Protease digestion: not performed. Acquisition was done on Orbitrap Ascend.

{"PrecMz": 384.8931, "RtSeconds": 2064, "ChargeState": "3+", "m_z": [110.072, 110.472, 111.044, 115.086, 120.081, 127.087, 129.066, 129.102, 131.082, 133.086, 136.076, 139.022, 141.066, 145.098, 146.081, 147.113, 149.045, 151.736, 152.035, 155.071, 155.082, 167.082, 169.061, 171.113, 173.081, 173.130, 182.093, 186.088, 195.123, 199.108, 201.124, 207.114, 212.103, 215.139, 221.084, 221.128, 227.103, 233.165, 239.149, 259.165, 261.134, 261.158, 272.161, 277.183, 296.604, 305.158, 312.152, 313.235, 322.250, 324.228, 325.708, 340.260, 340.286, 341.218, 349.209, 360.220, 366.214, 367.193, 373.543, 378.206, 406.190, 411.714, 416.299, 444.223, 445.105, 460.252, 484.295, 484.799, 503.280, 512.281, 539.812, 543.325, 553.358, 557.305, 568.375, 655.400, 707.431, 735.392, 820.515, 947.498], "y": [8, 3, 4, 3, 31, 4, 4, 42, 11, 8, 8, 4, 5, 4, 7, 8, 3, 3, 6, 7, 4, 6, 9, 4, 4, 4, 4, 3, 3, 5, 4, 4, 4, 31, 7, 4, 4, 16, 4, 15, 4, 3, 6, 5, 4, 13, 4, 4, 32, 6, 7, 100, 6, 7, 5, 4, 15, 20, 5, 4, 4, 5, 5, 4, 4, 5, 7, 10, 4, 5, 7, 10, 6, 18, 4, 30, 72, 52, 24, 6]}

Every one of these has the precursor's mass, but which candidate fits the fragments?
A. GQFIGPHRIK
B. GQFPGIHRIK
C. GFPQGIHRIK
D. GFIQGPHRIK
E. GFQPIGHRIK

Select A (GQFIGPHRIK).

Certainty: high, 99%
Marked peaks: 110.07 = imm(H) | 120.08 = imm(F) | 129.10 = y(1)-H2O | 147.11 = y(1) | 169.06 = b(2)-NH3 | 186.09 = b(2) | 277.18 = y(4)++ | 305.16 = a(3) | 325.71 = y(5)++ | 416.30 = y(3) | 484.30 = y(8)++ | 539.81 = y(9)-NH3++ | 553.36 = y(4) | 707.43 = y(6) | 820.52 = y(7)